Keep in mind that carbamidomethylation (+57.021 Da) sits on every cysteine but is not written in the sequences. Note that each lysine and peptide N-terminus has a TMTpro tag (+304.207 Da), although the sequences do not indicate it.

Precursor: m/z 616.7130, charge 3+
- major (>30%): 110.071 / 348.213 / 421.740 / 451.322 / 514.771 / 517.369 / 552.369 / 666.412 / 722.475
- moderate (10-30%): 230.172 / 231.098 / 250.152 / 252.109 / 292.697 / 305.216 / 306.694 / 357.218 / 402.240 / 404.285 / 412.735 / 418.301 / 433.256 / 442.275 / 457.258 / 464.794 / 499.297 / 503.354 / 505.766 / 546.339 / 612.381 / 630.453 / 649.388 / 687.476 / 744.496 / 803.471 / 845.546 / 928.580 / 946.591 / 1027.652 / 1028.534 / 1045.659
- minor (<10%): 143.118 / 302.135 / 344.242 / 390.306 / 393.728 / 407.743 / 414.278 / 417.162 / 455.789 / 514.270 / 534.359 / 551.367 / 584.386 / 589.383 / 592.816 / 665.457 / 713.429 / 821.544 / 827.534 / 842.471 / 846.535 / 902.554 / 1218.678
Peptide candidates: {"IVLGGTTVHNTK": 0.99}
Mods: only the fixed ones | Monoisotopic mass: 1847.1126 Da | Error: +2.5 ppm | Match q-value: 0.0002 | Protein's organism: Homo sapiens | Measured neutral mass: 1847.117 Da | Order not shown by the fragments: none
Ions assigned: 451.322 -> y1 +K, 552.369 -> y2 +T, 666.412 -> y3 +N, 803.471 -> y4 +H, 402.240 -> y4^2, 1218.678 -> y9, 418.301 -> b1 +I, 517.369 -> b2 +V, 630.453 -> b3 +L, 687.476 -> b4 +G, 744.496 -> b5 +G, 845.546 -> b6 +T, 946.591 -> b7 +T, 1045.659 -> b8 +V, 534.359 -> y2-H2O, 649.388 -> y3-NH3, 393.728 -> y4-NH3^2, 827.534 -> b6-H2O, 928.580 -> b7-H2O, 1027.652 -> b8-H2O, 390.306 -> a1, 252.109 -> HN internal, 110.071 -> immonium H, 305.216 -> tag ion

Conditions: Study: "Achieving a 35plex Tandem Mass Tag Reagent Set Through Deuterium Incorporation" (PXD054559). Sample: Homo sapiens. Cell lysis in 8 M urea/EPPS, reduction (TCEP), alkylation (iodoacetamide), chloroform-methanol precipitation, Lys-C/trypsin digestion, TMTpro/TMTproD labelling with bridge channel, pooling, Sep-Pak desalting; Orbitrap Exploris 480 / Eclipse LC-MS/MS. Experimental condition: material: cells. Proteins were proteolysed with trypsin. Fragmented by HCD.